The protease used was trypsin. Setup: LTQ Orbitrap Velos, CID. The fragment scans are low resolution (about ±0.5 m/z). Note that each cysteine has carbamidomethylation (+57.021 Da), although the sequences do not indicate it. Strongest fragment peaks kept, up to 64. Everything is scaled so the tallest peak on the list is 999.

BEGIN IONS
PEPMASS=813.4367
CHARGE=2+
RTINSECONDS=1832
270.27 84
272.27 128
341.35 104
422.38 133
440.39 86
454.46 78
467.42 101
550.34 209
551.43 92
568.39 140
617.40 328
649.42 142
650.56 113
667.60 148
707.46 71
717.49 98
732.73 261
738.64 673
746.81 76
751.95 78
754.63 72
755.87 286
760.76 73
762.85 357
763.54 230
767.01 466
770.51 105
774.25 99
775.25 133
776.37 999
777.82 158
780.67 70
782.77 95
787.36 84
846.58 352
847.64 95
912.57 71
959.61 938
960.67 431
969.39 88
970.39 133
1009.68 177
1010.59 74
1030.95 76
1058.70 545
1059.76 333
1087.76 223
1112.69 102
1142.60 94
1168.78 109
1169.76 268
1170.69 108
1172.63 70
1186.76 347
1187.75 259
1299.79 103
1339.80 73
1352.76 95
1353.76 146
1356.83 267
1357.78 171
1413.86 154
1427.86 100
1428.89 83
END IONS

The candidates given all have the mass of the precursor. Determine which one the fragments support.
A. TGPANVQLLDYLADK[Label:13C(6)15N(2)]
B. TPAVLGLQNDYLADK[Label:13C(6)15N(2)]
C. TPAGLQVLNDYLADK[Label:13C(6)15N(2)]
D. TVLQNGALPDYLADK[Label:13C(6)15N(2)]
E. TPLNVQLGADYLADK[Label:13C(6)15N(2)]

TPAGLQVLNDYLADK[Label:13C(6)15N(2)], candidate C. Matching the b and y ions to the spectrum gives 11 for A, 13 for B, 20 for C, 9 for D and 11 for E.

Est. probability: 99%
Fragment ions:
341.35 y_3
454.46 y_4
617.40 y_5
846.58 y_7
959.61 y_8
1058.70 y_9
1186.76 y_10
1299.79 y_11
1427.86 y_13
762.85 y_14^2+
440.39 b_5
568.39 b_6
667.60 b_7
780.67 b_8
1009.68 b_10
1172.63 b_11
1168.78 y_10-H2O
1169.76 y_10-NH3
422.38 b_5-H2O
550.34 b_6-H2O
649.42 b_7-H2O
763.54 b_8-NH3
270.27 y_2 or b_3
1356.83 y_12 or b_13
847.64 y_7 M+1
960.67 y_8 M+1
1010.59 b_10 M+1
1059.76 y_9 M+1
1170.69 y_10-NH3 M+1
1187.75 y_10 M+1
1428.89 y_13 M+1